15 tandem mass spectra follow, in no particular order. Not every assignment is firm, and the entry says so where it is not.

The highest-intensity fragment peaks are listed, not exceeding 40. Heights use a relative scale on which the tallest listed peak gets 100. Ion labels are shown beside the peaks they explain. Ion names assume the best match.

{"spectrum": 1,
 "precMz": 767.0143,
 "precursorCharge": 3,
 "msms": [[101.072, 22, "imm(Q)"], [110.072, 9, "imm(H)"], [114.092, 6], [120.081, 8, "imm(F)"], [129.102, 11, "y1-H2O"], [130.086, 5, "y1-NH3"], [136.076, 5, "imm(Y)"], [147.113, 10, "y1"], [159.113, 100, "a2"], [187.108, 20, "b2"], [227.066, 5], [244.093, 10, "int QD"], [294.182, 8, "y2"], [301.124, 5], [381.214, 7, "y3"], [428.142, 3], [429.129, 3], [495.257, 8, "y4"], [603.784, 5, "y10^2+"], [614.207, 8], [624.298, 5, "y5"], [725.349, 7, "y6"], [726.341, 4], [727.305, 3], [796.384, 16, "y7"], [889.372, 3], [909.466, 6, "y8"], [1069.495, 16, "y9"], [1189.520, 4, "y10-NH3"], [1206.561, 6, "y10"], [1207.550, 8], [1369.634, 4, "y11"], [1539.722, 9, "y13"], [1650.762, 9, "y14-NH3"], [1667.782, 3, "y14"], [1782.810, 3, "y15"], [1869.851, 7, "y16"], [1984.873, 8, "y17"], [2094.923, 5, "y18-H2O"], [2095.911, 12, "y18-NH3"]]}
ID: SVQDSDQGLYHC(cam)IATENSFK
Reliability: very high, 99%
PTMs: carbamidomethylation on C12

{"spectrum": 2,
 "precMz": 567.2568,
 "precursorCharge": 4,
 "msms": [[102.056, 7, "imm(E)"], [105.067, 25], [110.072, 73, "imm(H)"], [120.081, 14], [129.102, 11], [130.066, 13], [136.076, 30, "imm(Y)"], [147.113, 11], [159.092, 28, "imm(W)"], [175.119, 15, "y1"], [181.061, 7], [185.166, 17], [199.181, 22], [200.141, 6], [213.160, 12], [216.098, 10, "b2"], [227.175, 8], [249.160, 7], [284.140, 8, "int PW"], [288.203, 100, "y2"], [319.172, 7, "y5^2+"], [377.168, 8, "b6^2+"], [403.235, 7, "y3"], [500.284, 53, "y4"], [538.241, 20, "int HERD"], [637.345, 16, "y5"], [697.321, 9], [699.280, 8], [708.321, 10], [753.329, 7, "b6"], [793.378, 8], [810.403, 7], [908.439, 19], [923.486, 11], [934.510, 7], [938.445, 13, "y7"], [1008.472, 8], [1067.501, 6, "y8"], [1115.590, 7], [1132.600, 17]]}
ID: SQHERDPWYEWDHPDLR
Reliability: very high, 99%
PTMs: none

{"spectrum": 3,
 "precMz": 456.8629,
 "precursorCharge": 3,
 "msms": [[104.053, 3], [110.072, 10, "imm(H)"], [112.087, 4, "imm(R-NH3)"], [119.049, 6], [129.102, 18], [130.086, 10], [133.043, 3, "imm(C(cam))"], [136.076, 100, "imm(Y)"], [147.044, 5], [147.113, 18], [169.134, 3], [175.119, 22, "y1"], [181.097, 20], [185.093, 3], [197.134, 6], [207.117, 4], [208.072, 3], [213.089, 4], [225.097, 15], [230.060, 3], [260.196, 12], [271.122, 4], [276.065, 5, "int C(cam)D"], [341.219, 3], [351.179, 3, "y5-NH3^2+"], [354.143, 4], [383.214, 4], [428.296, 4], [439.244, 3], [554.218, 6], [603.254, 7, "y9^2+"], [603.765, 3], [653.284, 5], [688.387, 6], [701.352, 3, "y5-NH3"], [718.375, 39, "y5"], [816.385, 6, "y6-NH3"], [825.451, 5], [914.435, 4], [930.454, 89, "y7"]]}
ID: YC(cam)DPDSYHRR
Reliability: high, 90%
PTMs: carbamidomethylation on C2

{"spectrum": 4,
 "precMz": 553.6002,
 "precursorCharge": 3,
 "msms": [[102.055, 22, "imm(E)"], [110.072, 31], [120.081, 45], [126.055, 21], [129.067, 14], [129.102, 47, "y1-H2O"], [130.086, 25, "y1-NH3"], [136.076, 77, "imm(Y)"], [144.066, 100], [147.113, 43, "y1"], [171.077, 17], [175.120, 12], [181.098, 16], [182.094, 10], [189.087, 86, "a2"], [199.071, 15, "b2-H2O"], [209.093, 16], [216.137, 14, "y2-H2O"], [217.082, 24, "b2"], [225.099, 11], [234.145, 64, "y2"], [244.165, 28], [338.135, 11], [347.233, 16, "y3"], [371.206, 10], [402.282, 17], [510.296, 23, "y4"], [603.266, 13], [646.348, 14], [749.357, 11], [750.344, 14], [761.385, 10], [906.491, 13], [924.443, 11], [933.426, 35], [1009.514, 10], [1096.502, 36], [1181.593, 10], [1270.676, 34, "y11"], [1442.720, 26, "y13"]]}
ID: DTGDTRESSSIYISK
Reliability: high, 90%
PTMs: none

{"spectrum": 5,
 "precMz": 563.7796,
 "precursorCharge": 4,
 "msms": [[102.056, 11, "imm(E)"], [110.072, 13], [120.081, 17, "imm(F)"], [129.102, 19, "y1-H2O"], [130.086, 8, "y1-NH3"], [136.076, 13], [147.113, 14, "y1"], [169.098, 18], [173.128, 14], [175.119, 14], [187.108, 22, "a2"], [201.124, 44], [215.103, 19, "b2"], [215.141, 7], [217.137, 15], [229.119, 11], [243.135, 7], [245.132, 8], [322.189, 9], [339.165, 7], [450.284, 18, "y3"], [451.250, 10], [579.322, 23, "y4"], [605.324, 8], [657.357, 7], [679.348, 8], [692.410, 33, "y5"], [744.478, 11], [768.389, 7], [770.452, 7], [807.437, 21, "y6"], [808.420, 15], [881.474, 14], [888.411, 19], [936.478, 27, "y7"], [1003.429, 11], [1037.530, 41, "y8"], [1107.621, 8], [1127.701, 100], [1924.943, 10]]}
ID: VDLENRC(cam)QSLTEDLEFRK
Reliability: very high, 99%
PTMs: carbamidomethylation on C7

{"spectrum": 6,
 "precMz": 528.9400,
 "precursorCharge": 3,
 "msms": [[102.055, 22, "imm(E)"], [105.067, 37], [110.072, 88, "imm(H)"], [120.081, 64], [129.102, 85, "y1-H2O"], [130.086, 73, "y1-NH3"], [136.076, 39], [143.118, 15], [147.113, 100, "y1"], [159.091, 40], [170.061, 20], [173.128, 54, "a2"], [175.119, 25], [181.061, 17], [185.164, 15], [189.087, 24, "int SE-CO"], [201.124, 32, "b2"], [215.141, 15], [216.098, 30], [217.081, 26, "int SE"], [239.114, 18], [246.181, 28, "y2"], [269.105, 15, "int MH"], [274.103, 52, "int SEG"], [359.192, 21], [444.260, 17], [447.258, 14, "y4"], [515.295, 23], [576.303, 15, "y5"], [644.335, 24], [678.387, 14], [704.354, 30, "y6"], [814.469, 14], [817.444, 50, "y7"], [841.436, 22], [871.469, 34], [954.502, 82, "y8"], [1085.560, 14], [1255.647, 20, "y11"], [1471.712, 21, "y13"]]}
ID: ISEGLMHLQENSVK
Reliability: very high, 99%
PTMs: none

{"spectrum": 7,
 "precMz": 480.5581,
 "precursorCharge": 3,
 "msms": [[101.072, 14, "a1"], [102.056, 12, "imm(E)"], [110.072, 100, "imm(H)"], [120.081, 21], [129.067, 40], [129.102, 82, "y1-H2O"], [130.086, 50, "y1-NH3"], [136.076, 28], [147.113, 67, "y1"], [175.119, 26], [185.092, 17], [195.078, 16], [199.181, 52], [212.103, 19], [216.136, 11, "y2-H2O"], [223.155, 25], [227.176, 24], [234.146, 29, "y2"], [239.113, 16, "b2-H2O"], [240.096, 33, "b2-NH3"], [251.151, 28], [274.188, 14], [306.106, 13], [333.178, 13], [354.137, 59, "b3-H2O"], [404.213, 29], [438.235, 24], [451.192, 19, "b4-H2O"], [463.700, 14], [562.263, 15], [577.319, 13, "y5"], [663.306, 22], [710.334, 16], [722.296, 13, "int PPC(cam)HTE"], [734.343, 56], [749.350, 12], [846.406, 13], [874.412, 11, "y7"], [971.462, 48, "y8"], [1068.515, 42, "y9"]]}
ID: QQDPPC(cam)HTELSK
Reliability: very high, 99%
PTMs: carbamidomethylation on C6

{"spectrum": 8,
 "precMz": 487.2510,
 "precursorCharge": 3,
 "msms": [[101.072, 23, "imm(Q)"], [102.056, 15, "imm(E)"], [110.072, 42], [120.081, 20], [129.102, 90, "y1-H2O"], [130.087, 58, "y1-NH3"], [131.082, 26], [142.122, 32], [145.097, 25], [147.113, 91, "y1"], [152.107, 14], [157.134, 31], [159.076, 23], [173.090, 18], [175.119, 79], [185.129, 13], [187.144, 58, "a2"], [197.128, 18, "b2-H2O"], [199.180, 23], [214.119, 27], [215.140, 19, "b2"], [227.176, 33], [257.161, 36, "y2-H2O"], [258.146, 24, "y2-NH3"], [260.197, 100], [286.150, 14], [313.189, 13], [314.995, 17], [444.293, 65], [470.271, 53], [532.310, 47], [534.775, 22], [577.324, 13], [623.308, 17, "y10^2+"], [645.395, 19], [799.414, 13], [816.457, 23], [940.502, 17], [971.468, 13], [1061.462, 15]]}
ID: LTALEERENEQK
Reliability: low, 60%

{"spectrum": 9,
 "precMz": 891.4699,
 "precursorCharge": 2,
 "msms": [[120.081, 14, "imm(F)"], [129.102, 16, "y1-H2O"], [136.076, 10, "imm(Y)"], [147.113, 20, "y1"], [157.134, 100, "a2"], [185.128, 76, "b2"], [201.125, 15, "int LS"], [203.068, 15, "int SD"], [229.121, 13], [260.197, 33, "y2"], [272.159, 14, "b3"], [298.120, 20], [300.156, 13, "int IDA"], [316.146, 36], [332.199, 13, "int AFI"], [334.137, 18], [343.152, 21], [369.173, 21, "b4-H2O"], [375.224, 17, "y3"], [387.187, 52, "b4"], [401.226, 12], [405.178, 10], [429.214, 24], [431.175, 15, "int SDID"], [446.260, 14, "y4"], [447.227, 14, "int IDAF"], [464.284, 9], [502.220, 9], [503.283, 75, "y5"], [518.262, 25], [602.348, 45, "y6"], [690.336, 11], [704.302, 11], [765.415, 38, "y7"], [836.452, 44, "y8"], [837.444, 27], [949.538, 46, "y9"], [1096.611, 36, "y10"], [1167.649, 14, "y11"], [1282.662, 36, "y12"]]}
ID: ALSDIDAFIAYVGADLK
Reliability: very high, 99%
PTMs: none

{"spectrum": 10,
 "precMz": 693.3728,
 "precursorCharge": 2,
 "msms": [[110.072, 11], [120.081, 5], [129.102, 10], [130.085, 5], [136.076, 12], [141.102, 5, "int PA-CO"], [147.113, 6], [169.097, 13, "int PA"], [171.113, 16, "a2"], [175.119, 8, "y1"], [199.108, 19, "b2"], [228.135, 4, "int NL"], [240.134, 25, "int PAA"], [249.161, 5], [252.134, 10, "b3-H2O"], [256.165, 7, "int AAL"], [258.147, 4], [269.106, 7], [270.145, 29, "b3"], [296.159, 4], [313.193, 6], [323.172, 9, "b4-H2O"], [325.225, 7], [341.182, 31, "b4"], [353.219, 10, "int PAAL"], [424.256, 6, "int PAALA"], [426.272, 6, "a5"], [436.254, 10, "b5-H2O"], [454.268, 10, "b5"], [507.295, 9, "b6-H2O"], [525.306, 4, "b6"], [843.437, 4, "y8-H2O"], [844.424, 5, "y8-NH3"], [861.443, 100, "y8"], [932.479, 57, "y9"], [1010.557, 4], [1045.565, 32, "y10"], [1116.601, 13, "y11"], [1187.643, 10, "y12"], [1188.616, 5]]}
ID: TPAALAPTNLSSSR
Reliability: high, 90%
PTMs: none

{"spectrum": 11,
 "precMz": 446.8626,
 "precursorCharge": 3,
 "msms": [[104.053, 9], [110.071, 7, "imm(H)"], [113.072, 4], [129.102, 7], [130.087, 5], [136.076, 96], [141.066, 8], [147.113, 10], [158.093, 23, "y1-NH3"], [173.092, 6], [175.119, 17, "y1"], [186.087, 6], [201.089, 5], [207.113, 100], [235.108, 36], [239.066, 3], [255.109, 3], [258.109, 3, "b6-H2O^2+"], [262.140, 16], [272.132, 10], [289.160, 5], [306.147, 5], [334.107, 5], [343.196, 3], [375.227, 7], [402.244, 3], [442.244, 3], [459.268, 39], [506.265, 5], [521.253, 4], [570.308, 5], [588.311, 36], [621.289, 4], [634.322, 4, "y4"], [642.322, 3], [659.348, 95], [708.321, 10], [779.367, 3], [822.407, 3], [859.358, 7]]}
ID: SGGHHGGDWSWR
Reliability: low, 60%

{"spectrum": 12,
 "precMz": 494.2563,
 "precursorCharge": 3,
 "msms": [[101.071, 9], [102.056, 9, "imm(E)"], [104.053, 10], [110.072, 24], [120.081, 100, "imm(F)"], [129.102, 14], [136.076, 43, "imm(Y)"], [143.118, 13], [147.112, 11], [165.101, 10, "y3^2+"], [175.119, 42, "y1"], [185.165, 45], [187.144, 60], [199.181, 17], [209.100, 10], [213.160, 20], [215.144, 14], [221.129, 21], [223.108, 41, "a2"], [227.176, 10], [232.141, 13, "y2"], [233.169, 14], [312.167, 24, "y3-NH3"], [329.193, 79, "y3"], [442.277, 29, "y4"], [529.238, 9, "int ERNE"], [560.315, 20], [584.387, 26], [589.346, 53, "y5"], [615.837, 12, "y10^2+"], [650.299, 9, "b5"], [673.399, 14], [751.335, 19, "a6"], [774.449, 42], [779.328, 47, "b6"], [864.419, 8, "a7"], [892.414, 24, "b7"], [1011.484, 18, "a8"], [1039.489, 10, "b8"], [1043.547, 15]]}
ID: SYERNELFLPGR
Reliability: very high, 99%
PTMs: none

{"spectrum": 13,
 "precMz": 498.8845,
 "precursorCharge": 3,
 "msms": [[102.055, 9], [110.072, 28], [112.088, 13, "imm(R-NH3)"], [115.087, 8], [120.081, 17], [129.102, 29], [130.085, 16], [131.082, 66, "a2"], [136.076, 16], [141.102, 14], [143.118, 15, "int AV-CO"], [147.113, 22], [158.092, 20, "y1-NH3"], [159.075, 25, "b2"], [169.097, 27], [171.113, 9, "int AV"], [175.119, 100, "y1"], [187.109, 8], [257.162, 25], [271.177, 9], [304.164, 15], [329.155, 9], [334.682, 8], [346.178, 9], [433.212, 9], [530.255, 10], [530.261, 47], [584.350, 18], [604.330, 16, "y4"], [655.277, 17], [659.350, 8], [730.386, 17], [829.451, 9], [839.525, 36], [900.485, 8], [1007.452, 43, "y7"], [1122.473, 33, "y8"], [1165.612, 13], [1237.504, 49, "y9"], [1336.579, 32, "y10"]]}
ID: SAVDDC(cam)QDSWRR
Reliability: very high, 99%
PTMs: carbamidomethylation on C6

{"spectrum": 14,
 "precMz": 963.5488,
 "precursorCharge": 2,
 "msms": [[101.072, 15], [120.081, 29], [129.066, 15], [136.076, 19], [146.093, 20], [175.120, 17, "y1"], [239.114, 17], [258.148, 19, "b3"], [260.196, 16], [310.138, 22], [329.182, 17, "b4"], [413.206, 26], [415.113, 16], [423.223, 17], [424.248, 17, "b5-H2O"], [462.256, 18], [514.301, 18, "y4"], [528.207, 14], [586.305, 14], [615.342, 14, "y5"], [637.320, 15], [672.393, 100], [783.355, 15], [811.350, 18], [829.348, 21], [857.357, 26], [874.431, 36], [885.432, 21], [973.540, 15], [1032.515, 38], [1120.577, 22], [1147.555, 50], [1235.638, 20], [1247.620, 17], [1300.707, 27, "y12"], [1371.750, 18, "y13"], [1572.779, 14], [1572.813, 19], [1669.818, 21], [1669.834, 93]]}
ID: SVAALLAGTTEAILTPLER
Reliability: high, 90%
PTMs: none

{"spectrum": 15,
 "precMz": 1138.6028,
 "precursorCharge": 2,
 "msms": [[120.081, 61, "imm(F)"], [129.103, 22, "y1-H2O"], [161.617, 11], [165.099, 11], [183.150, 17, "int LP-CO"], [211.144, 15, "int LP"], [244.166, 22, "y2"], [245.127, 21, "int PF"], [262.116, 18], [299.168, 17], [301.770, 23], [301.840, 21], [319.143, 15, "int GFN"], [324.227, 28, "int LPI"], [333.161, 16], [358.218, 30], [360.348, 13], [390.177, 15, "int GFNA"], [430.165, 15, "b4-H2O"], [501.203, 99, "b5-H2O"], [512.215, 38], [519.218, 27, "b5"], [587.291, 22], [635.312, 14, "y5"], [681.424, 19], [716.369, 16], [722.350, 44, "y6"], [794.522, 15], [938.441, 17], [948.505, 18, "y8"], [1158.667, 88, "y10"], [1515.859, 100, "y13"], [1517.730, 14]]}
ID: EGFNALEPFLPILISNYNPK
Reliability: high, 90%
PTMs: none

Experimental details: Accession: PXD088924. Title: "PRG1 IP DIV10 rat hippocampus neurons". Organism: Rattus norvegicus. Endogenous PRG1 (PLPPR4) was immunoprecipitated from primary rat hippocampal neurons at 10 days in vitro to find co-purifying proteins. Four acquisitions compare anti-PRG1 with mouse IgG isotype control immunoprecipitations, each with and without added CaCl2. Digestion protease: trypsin. For these measurements the instrument was Q Exactive HF-X. These are deconvoluted peaks, so an ion of higher charge, the precursor included, can appear at its 1+ m/z.